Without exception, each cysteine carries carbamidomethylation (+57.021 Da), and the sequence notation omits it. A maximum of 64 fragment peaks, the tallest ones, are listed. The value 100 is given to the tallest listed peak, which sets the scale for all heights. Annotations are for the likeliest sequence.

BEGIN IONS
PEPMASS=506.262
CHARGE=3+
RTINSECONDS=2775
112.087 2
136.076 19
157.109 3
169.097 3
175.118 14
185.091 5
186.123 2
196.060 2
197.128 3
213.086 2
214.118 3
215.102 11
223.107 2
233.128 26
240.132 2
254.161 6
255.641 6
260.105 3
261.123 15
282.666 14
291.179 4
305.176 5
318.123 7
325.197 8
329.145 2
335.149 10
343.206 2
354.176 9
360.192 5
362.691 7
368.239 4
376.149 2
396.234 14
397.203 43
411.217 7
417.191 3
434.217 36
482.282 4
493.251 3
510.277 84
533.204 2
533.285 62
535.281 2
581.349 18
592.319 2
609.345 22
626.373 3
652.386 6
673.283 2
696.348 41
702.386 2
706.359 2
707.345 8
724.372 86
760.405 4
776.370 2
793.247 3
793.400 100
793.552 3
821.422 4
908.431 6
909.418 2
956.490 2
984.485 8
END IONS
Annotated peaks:
175.118 y1+ +R
335.149 y2+ +C
434.217 y3+ +V
533.285 y4+ +V
696.348 y5+ +Y
793.400 y6+ +P
397.203 y6++
908.431 y7+ +D
254.161 b2+ +RP
325.197 b3+ +A
396.234 b4+ +A
510.277 b5+ +N
255.641 b5++
609.345 b6+ +V
305.176 b6++
724.372 b7+ +D
362.691 b7++
821.422 b8+ +P
411.217 b8++
984.485 b9+ +Y
157.109 y1-H2O+
318.123 y2-NH3+
417.191 y3-NH3+
776.370 y6-NH3+
493.251 b5-NH3+
592.319 b6-NH3+
706.359 b7-H2O+
707.345 b7-NH3+
354.176 b7-NH3++
368.239 a4+
482.282 a5+
581.349 a6+
956.490 a9+
169.097 int PA
185.091 int DP-CO
186.123 int NV-CO
213.086 int DP
214.118 int NV
215.102 int VD
233.128 int PY-CO
240.132 int PAA
260.105 int VC
261.123 int PY
329.145 int NVD
360.192 int PYV
376.149 int DPY
112.087 imm(R-NH3)
136.076 imm(Y)
Proposed sequence: RPAANVDPYVVCR (0.99)
Mods: only the fixed ones | Chemical formula: C65H105N21O19S | Theoretical neutral mass: 1515.7616 Da | Explained intensity: 93% | Bonds covered: 11 of 12 | Protein: Glutamine synthetase (Mp_1g24330, A0AAF6ATS9) | Location: 409-421 | Precursor neutral mass: 1515.764 Da | Order not shown by the fragments: R1-P2

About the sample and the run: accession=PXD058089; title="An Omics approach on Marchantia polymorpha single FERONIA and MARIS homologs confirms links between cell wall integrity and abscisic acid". Sample: Marchantia polymorpha. Recorded for this sample: run type: fraction series; material: thallus with rhizoids; pooled conditions: Tak-1, Tak-2, Mpfer-1, Mpmri-1; extract: strong cation exchange fractionation; fraction: SCX fraction 8. The digestion used trypsin. Fragment spectra were generated by HCD and measured on Q Exactive Plus.